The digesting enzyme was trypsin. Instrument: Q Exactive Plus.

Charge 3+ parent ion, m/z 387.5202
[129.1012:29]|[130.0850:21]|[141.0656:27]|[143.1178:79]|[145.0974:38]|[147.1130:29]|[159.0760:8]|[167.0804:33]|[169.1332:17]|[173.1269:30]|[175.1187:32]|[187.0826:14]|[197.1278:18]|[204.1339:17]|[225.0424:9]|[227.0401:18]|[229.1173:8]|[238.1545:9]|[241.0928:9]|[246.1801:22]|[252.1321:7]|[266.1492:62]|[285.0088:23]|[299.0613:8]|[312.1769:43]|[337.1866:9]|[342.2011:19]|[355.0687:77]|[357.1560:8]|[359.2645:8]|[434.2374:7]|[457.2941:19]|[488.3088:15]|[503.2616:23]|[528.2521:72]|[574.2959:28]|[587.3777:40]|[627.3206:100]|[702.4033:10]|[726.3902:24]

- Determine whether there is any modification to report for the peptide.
  Yes, this peptide carries phosphorylation on S3.

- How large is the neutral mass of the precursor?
  M = (m/z − 1.00728) × 3 = 1159.539 Da.

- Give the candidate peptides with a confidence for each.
  GIS[Phospho]PVVSEHR
Match probability: 0.99

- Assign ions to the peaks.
  - y5, 627.3206
- a2, 143.1178
- y4, 528.2521
- y2, 312.1769
- y1, 175.1187
- y6, 726.3902
- b4-H3PO4, 337.1866

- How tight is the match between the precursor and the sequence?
  We calculate m/z 387.5202, so the error is +0.1 ppm.

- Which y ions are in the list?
  y1, y2, y4, y5 and y6.

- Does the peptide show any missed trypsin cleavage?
  No site was missed.

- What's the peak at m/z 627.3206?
  The peak at m/z 627.3206 belongs to y5, i.e. the last 5 residues (VSEHR), charge 1+.